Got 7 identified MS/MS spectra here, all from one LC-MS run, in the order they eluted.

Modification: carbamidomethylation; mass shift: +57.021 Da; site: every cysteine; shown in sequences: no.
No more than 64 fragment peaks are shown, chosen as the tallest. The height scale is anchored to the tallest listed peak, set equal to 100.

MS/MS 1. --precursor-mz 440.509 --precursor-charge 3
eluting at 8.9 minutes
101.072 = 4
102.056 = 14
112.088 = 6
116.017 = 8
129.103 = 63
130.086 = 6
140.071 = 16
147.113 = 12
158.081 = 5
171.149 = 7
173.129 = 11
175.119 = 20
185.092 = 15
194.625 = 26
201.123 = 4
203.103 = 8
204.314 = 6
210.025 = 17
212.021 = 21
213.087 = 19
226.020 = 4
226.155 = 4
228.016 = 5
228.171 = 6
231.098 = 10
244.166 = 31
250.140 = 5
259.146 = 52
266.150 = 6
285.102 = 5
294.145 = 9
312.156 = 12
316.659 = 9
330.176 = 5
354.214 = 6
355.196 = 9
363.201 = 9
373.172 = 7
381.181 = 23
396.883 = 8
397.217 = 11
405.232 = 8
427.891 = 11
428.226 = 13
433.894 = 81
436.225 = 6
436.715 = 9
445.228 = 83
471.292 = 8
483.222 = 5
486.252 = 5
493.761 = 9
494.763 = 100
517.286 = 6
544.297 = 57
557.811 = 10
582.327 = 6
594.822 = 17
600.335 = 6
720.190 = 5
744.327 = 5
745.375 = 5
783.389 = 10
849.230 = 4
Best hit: M(ox)HCCDEVQPK, 90%
Modified residues: oxidation on M1; Backbone bonds with an ion: 5 of 9; Protein match: DNA replication licensing factor MCM6 (MCM6, Q14566); Location: 634-643; Stretches of unproven order: M1-H2, C3-D5, V7-Q8
Identified fragments:
101.072 = 4 [imm Q]
102.056 = 14 [imm E]
112.088 = 6 [unknown]
116.017 = 8 [unknown]
129.103 = 63 [y1-H2O]
130.086 = 6 [y1-NH3]
140.071 = 16 [unknown]
147.113 = 12 [y1]
158.081 = 5 [unknown]
171.149 = 7 [unknown]
173.129 = 11 [unknown]
175.119 = 20 [unknown]
185.092 = 15 [unknown]
194.625 = 26 [unknown]
201.123 = 4 [unknown]
203.103 = 8 [unknown]
204.314 = 6 [unknown]
210.025 = 17 [unknown]
212.021 = 21 [unknown]
213.087 = 19 [unknown]
226.020 = 4 [unknown]
226.155 = 4 [y2-H2O]
228.016 = 5 [unknown]
228.171 = 6 [unknown]
231.098 = 10 [unknown]
244.166 = 31 [y2]
250.140 = 5 [unknown]
259.146 = 52 [unknown]
266.150 = 6 [unknown]
285.102 = 5 [b2]
294.145 = 9 [unknown]
312.156 = 12 [unknown]
316.659 = 9 [unknown]
330.176 = 5 [unknown]
354.214 = 6 [y3-H2O]
355.196 = 9 [y3-NH3]
363.201 = 9 [unknown]
373.172 = 7 [unknown]
381.181 = 23 [unknown]
396.883 = 8 [unknown]
397.217 = 11 [unknown]
405.232 = 8 [unknown]
427.891 = 11 [unknown]
428.226 = 13 [unknown]
433.894 = 81 [unknown]
436.225 = 6 [unknown]
436.715 = 9 [unknown]
445.228 = 83 [unknown]
471.292 = 8 [y4]
483.222 = 5 [unknown]
486.252 = 5 [unknown]
493.761 = 9 [unknown]
494.763 = 100 [unknown]
517.286 = 6 [unknown]
544.297 = 57 [unknown]
557.811 = 10 [unknown]
582.327 = 6 [y5-H2O]
594.822 = 17 [unknown]
600.335 = 6 [y5]
720.190 = 5 [b5]
744.327 = 5 [unknown]
745.375 = 5 [unknown]
783.389 = 10 [unknown]
849.230 = 4 [b6]

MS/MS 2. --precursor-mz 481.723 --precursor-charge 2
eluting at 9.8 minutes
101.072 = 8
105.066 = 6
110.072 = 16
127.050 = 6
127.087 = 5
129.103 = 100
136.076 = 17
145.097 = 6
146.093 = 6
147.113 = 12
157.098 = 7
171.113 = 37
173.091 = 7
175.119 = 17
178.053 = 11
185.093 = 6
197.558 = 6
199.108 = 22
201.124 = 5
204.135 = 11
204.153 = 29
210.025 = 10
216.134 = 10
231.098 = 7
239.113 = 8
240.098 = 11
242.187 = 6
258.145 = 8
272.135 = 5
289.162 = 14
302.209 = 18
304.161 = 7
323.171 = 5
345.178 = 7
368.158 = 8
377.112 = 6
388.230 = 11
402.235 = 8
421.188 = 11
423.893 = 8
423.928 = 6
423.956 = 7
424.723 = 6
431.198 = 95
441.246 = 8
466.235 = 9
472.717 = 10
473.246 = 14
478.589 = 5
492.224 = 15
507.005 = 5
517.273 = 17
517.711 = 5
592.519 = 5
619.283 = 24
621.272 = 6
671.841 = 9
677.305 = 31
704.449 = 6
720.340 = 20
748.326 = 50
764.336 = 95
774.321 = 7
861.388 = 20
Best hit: TPSCEVNR, 99%
Modified residues: only the fixed ones; Backbone bonds with an ion: 7 of 7; Protein match: Histone-lysine N-methyltransferase NSD2 (NSD2, O96028); Location: 35-42; Stretches of unproven order: none
Identified fragments:
101.072 = 8 [unknown]
105.066 = 6 [unknown]
110.072 = 16 [unknown]
127.050 = 6 [unknown]
127.087 = 5 [unknown]
129.103 = 100 [unknown]
136.076 = 17 [unknown]
145.097 = 6 [unknown]
146.093 = 6 [unknown]
147.113 = 12 [unknown]
157.098 = 7 [unknown]
171.113 = 37 [a2]
173.091 = 7 [unknown]
175.119 = 17 [y1]
178.053 = 11 [unknown]
185.093 = 6 [unknown]
197.558 = 6 [unknown]
199.108 = 22 [b2]
201.124 = 5 [unknown]
204.135 = 11 [unknown]
204.153 = 29 [unknown]
210.025 = 10 [unknown]
216.134 = 10 [unknown]
231.098 = 7 [unknown]
239.113 = 8 [unknown]
240.098 = 11 [unknown]
242.187 = 6 [unknown]
258.145 = 8 [a3]
272.135 = 5 [y2-NH3]
289.162 = 14 [y2]
302.209 = 18 [unknown]
304.161 = 7 [unknown]
323.171 = 5 [unknown]
345.178 = 7 [unknown]
368.158 = 8 [unknown]
377.112 = 6 [int. SCE]
388.230 = 11 [y3]
402.235 = 8 [unknown]
421.188 = 11 [unknown]
423.893 = 8 [unknown]
423.928 = 6 [unknown]
423.956 = 7 [unknown]
424.723 = 6 [unknown]
431.198 = 95 [y7^2]
441.246 = 8 [unknown]
466.235 = 9 [unknown]
472.717 = 10 [precursor-H2O^2]
473.246 = 14 [unknown]
478.589 = 5 [unknown]
492.224 = 15 [unknown]
507.005 = 5 [unknown]
517.273 = 17 [y4]
517.711 = 5 [unknown]
592.519 = 5 [unknown]
619.283 = 24 [unknown]
621.272 = 6 [unknown]
671.841 = 9 [unknown]
677.305 = 31 [y5]
704.449 = 6 [unknown]
720.340 = 20 [unknown]
748.326 = 50 [unknown]
764.336 = 95 [y6]
774.321 = 7 [unknown]
861.388 = 20 [y7]

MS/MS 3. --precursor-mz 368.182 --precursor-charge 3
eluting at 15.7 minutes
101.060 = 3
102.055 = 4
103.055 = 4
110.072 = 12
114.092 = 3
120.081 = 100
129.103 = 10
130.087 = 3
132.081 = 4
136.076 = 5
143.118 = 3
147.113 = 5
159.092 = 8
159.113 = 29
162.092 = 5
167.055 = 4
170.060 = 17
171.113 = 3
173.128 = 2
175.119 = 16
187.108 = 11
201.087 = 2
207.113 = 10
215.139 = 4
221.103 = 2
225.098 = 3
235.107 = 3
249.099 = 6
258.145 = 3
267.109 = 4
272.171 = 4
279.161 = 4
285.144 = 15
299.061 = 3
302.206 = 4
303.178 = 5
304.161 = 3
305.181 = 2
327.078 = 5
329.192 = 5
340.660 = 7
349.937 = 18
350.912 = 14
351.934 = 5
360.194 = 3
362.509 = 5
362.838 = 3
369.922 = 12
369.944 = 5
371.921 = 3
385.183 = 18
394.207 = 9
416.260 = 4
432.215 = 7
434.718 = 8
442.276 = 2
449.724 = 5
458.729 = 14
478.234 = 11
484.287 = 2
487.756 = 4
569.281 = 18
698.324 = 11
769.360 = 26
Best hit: FSVAEHQER, 99%
Modified residues: none; Backbone bonds with an ion: 7 of 8; Stretches of unproven order: H6-Q7
Identified fragments:
101.060 = 3 [unknown]
102.055 = 4 [imm E]
103.055 = 4 [unknown]
110.072 = 12 [imm H]
114.092 = 3 [unknown]
120.081 = 100 [imm F]
129.103 = 10 [unknown]
130.087 = 3 [unknown]
132.081 = 4 [unknown]
136.076 = 5 [unknown]
143.118 = 3 [int. VA-CO]
147.113 = 5 [unknown]
159.092 = 8 [unknown]
159.113 = 29 [int. SV-CO]
162.092 = 5 [unknown]
167.055 = 4 [unknown]
170.060 = 17 [unknown]
171.113 = 3 [int. VA]
173.128 = 2 [unknown]
175.119 = 16 [y1]
187.108 = 11 [int. SV]
201.087 = 2 [int. AE]
207.113 = 10 [a2]
215.139 = 4 [unknown]
221.103 = 2 [unknown]
225.098 = 3 [unknown]
235.107 = 3 [b2]
249.099 = 6 [int. EH-H2O]
258.145 = 3 [int. SVA]
267.109 = 4 [int. EH]
272.171 = 4 [unknown]
279.161 = 4 [unknown]
285.144 = 15 [y4^2]
299.061 = 3 [unknown]
302.206 = 4 [unknown]
303.178 = 5 [unknown]
304.161 = 3 [y2]
305.181 = 2 [unknown]
327.078 = 5 [unknown]
329.192 = 5 [unknown]
340.660 = 7 [y5-H2O^2]
349.937 = 18 [unknown]
350.912 = 14 [unknown]
351.934 = 5 [unknown]
360.194 = 3 [unknown]
362.509 = 5 [precursor-NH3^3]
362.838 = 3 [unknown]
369.922 = 12 [unknown]
369.944 = 5 [unknown]
371.921 = 3 [unknown]
385.183 = 18 [y6^2]
394.207 = 9 [unknown]
416.260 = 4 [unknown]
432.215 = 7 [unknown]
434.718 = 8 [y7^2]
442.276 = 2 [unknown]
449.724 = 5 [unknown]
458.729 = 14 [unknown]
478.234 = 11 [y8^2]
484.287 = 2 [unknown]
487.756 = 4 [unknown]
569.281 = 18 [y4]
698.324 = 11 [y5]
769.360 = 26 [y6]

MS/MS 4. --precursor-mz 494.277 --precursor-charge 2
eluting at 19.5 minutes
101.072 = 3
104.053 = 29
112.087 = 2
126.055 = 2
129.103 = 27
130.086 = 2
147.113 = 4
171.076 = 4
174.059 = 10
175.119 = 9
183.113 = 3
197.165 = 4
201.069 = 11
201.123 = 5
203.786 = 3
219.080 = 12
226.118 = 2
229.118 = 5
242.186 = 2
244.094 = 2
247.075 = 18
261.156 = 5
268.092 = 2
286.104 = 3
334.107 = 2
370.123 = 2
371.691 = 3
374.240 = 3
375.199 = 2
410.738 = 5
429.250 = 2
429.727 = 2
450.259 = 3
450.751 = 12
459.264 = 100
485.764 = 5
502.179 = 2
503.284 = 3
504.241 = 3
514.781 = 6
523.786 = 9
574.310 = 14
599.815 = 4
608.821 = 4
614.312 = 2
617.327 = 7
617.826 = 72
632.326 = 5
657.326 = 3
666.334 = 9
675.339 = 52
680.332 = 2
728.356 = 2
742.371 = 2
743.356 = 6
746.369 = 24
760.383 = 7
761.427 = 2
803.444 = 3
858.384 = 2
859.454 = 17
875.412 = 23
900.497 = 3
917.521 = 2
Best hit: KIEIEAER, 90%
Modified residues: none; Backbone bonds with an ion: 6 of 7; Protein match: Chromodomain-helicase-DNA-binding protein 7 (CHD7, Q9P2D1); Location: 2406-2413; Stretches of unproven order: A6-E7
Identified fragments:
101.072 = 3 [unknown]
104.053 = 29 [unknown]
112.087 = 2 [imm R-NH3]
126.055 = 2 [unknown]
129.103 = 27 [unknown]
130.086 = 2 [unknown]
147.113 = 4 [unknown]
171.076 = 4 [unknown]
174.059 = 10 [unknown]
175.119 = 9 [y1]
183.113 = 3 [unknown]
197.165 = 4 [unknown]
201.069 = 11 [unknown]
201.123 = 5 [unknown]
203.786 = 3 [unknown]
219.080 = 12 [unknown]
226.118 = 2 [unknown]
229.118 = 5 [unknown]
242.186 = 2 [b2]
244.094 = 2 [unknown]
247.075 = 18 [unknown]
261.156 = 5 [unknown]
268.092 = 2 [unknown]
286.104 = 3 [unknown]
334.107 = 2 [unknown]
370.123 = 2 [unknown]
371.691 = 3 [unknown]
374.240 = 3 [unknown]
375.199 = 2 [y3]
410.738 = 5 [unknown]
429.250 = 2 [unknown]
429.727 = 2 [unknown]
450.259 = 3 [unknown]
450.751 = 12 [unknown]
459.264 = 100 [unknown]
485.764 = 5 [precursor-NH3^2]
502.179 = 2 [unknown]
503.284 = 3 [unknown]
504.241 = 3 [y4]
514.781 = 6 [unknown]
523.786 = 9 [unknown]
574.310 = 14 [unknown]
599.815 = 4 [unknown]
608.821 = 4 [unknown]
614.312 = 2 [unknown]
617.327 = 7 [y5]
617.826 = 72 [unknown]
632.326 = 5 [unknown]
657.326 = 3 [unknown]
666.334 = 9 [unknown]
675.339 = 52 [unknown]
680.332 = 2 [unknown]
728.356 = 2 [y6-H2O]
742.371 = 2 [unknown]
743.356 = 6 [unknown]
746.369 = 24 [y6]
760.383 = 7 [unknown]
761.427 = 2 [unknown]
803.444 = 3 [unknown]
858.384 = 2 [unknown]
859.454 = 17 [y7]
875.412 = 23 [unknown]
900.497 = 3 [unknown]
917.521 = 2 [unknown]

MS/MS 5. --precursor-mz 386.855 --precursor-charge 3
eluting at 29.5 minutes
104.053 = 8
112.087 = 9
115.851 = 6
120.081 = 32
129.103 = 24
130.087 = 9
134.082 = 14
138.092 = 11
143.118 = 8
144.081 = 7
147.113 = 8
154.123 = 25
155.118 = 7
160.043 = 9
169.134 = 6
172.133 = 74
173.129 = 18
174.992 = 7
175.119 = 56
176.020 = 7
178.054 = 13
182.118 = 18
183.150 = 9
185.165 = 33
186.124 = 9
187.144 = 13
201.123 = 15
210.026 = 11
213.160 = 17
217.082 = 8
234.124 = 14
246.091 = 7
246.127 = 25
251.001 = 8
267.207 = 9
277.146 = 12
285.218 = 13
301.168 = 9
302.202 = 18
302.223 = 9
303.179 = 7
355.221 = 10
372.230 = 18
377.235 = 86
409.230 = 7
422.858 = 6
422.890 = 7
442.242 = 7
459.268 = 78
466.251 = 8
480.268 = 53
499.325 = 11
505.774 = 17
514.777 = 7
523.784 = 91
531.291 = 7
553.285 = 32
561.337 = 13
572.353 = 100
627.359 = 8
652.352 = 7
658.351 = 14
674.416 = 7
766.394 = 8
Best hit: NFMNVSGPHR, 99%
Modified residues: none; Backbone bonds with an ion: 6 of 9; Protein match: Chromodomain-helicase-DNA-binding protein 9 (CHD9, Q3L8U1); Location: 198-207; Stretches of unproven order: N1-M3, P8-H9
Identified fragments:
104.053 = 8 [imm M]
112.087 = 9 [imm R-NH3]
115.851 = 6 [unknown]
120.081 = 32 [imm F]
129.103 = 24 [unknown]
130.087 = 9 [unknown]
134.082 = 14 [unknown]
138.092 = 11 [unknown]
143.118 = 8 [unknown]
144.081 = 7 [unknown]
147.113 = 8 [unknown]
154.123 = 25 [unknown]
155.118 = 7 [unknown]
160.043 = 9 [unknown]
169.134 = 6 [unknown]
172.133 = 74 [unknown]
173.129 = 18 [unknown]
174.992 = 7 [unknown]
175.119 = 56 [y1]
176.020 = 7 [unknown]
178.054 = 13 [unknown]
182.118 = 18 [unknown]
183.150 = 9 [unknown]
185.165 = 33 [unknown]
186.124 = 9 [unknown]
187.144 = 13 [unknown]
201.123 = 15 [unknown]
210.026 = 11 [unknown]
213.160 = 17 [unknown]
217.082 = 8 [unknown]
234.124 = 14 [a2]
246.091 = 7 [unknown]
246.127 = 25 [unknown]
251.001 = 8 [unknown]
267.207 = 9 [unknown]
277.146 = 12 [y5^2]
285.218 = 13 [unknown]
301.168 = 9 [unknown]
302.202 = 18 [unknown]
302.223 = 9 [unknown]
303.179 = 7 [unknown]
355.221 = 10 [unknown]
372.230 = 18 [unknown]
377.235 = 86 [unknown]
409.230 = 7 [y3]
422.858 = 6 [unknown]
422.890 = 7 [unknown]
442.242 = 7 [unknown]
459.268 = 78 [unknown]
466.251 = 8 [y4]
480.268 = 53 [unknown]
499.325 = 11 [unknown]
505.774 = 17 [unknown]
514.777 = 7 [unknown]
523.784 = 91 [unknown]
531.291 = 7 [unknown]
553.285 = 32 [y5]
561.337 = 13 [unknown]
572.353 = 100 [unknown]
627.359 = 8 [unknown]
652.352 = 7 [y6]
658.351 = 14 [unknown]
674.416 = 7 [unknown]
766.394 = 8 [y7]

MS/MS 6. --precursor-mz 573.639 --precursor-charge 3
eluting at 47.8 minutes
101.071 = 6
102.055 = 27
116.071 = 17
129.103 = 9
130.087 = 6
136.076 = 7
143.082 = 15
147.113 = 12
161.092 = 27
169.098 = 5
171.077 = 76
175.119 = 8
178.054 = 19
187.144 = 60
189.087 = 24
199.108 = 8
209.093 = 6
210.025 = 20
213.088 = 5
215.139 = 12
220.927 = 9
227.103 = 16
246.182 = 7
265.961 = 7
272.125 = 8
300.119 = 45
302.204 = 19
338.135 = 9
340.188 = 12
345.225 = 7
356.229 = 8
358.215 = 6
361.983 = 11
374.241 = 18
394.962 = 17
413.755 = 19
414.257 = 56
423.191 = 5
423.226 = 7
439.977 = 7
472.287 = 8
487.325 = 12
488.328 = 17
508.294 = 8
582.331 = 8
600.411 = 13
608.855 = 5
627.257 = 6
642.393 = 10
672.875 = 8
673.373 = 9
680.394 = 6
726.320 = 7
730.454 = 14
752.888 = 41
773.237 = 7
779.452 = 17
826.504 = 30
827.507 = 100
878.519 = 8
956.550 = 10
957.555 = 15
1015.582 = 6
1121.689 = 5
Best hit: TLCETVHVHGLPVTR, 99%
Modified residues: only the fixed ones; Backbone bonds with an ion: 8 of 14; Protein match: Paired amphipathic helix protein Sin3b (SIN3B, O75182); Location: 1136-1150; Stretches of unproven order: T1-L2, E4-V6, G10-L11, P12-T14
Identified fragments:
101.071 = 6 [unknown]
102.055 = 27 [imm E]
116.071 = 17 [unknown]
129.103 = 9 [unknown]
130.087 = 6 [unknown]
136.076 = 7 [unknown]
143.082 = 15 [unknown]
147.113 = 12 [unknown]
161.092 = 27 [unknown]
169.098 = 5 [unknown]
171.077 = 76 [unknown]
175.119 = 8 [y1]
178.054 = 19 [unknown]
187.144 = 60 [a2]
189.087 = 24 [unknown]
199.108 = 8 [unknown]
209.093 = 6 [unknown]
210.025 = 20 [unknown]
213.088 = 5 [unknown]
215.139 = 12 [b2]
220.927 = 9 [unknown]
227.103 = 16 [unknown]
246.182 = 7 [unknown]
265.961 = 7 [unknown]
272.125 = 8 [unknown]
300.119 = 45 [unknown]
302.204 = 19 [unknown]
338.135 = 9 [unknown]
340.188 = 12 [unknown]
345.225 = 7 [unknown]
356.229 = 8 [unknown]
358.215 = 6 [unknown]
361.983 = 11 [unknown]
374.241 = 18 [unknown]
394.962 = 17 [unknown]
413.755 = 19 [unknown]
414.257 = 56 [unknown]
423.191 = 5 [unknown]
423.226 = 7 [unknown]
439.977 = 7 [unknown]
472.287 = 8 [y4]
487.325 = 12 [unknown]
488.328 = 17 [unknown]
508.294 = 8 [y9^2]
582.331 = 8 [unknown]
600.411 = 13 [unknown]
608.855 = 5 [unknown]
627.257 = 6 [unknown]
642.393 = 10 [y6]
672.875 = 8 [y12^2]
673.373 = 9 [y12^2 iso1]
680.394 = 6 [unknown]
726.320 = 7 [unknown]
730.454 = 14 [unknown]
752.888 = 41 [y13^2]
773.237 = 7 [unknown]
779.452 = 17 [y7]
826.504 = 30 [unknown]
827.507 = 100 [unknown]
878.519 = 8 [y8]
956.550 = 10 [unknown]
957.555 = 15 [unknown]
1015.582 = 6 [y9]
1121.689 = 5 [unknown]
Likely interfering peptide: STEPELIQVK, charge 2, m/z 572.32; its peaks: y1 147.113, b2 189.087, y2 246.182, y3 374.241, y4 487.325, y5 600.411, y7 826.504

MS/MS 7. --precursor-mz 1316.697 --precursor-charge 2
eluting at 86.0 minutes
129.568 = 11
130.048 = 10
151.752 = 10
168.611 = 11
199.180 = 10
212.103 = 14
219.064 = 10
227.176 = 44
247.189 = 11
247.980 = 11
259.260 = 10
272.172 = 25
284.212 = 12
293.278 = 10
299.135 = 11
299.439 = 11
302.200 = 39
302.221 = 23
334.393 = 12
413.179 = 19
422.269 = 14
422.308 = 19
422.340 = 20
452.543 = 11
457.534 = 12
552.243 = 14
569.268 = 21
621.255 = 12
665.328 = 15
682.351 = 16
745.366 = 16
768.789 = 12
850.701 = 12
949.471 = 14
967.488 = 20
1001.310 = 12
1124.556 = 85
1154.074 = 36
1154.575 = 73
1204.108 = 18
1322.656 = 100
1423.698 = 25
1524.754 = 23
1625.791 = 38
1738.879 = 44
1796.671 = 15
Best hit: LIVPNSNGVITTTPTPPGQYFYPR, 90%
Modified residues: none; Backbone bonds with an ion: 10 of 23; Protein match: Transcription factor JunB (JUNB, P17275); Location: 90-113; Stretches of unproven order: P4-V9, P14-T15, P16-Q19, Y20-Y22, P23-R24
Identified fragments:
129.568 = 11 [unknown]
130.048 = 10 [unknown]
151.752 = 10 [unknown]
168.611 = 11 [unknown]
199.180 = 10 [a2]
212.103 = 14 [int. PN]
219.064 = 10 [unknown]
227.176 = 44 [b2]
247.189 = 11 [unknown]
247.980 = 11 [unknown]
259.260 = 10 [unknown]
272.172 = 25 [y2]
284.212 = 12 [unknown]
293.278 = 10 [unknown]
299.135 = 11 [int. PNS]
299.439 = 11 [unknown]
302.200 = 39 [unknown]
302.221 = 23 [unknown]
334.393 = 12 [unknown]
413.179 = 19 [int. PNSN]
422.269 = 14 [unknown]
422.308 = 19 [unknown]
422.340 = 20 [unknown]
452.543 = 11 [unknown]
457.534 = 12 [unknown]
552.243 = 14 [unknown]
569.268 = 21 [int. PNSNGV]
621.255 = 12 [unknown]
665.328 = 15 [unknown]
682.351 = 16 [unknown]
745.366 = 16 [y5]
768.789 = 12 [unknown]
850.701 = 12 [unknown]
949.471 = 14 [unknown]
967.488 = 20 [unknown]
1001.310 = 12 [unknown]
1124.556 = 85 [y9]
1154.074 = 36 [y21^2]
1154.575 = 73 [y21^2 iso1]
1204.108 = 18 [unknown]
1322.656 = 100 [y11]
1423.698 = 25 [y12]
1524.754 = 23 [y13]
1625.791 = 38 [y14]
1738.879 = 44 [y15]
1796.671 = 15 [unknown]

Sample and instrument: Species: Homo sapiens. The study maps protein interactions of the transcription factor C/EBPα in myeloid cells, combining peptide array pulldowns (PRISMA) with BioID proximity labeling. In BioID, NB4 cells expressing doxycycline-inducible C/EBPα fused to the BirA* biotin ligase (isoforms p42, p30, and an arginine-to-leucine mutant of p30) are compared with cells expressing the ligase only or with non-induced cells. NB4 cells grown with 1 mM biotin and doxycycline for 24 h, RIPA lysis, neutravidin-agarose pulldown, LysC/trypsin digestion, C18 stage tips; Easy-nLC1200, 2 h C18 gradient, Q Exactive HF-X, DDA top20, label-free quantification. Recorded for this sample: strain: NB4; material: cells; extract: neutravidin pulldown of biotinylated proteins; method: BioID, label-free DDA, Q Exactive HF-X. The sample was digested using trypsin. Fragmentation method: HCD.